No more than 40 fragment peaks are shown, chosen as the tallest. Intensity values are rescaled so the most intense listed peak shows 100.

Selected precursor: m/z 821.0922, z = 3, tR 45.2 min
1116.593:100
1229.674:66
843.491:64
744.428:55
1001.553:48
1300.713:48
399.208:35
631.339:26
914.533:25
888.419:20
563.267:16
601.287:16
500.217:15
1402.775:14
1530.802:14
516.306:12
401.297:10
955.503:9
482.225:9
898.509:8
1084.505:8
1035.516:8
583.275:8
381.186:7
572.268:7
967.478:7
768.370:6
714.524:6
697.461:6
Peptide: [+42.0106]-ATTTTTQGQQTAIDSAVLDDIIR 90%
PTMs: acetylation on the N-terminus | Formula: C102H173N29O41 | Calculated monoisotopic mass: 2460.2344 Da | Intensity explained: 68% | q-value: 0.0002 | Taxon: Arabidopsis thaliana | Order not shown by the fragments: A1-T11, D20-R23
Peak identities: 516.306 (y4), 631.339 (y5 +D), 744.428 (y6 +L), 843.491 (y7 +V), 914.533 (y8 +A), 1001.553 (y9 +S), 1116.593 (y10 +D), 1229.674 (y11 +I), 1300.713 (y12 +A), 601.287 (b6-H2O)

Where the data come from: The sample analysed here came from Arabidopsis thaliana. Sample details: material: rosette leaf, StrepTactin affinity eluate. The proteins were cleaved with trypsin. The spectra were recorded on Q Exactive.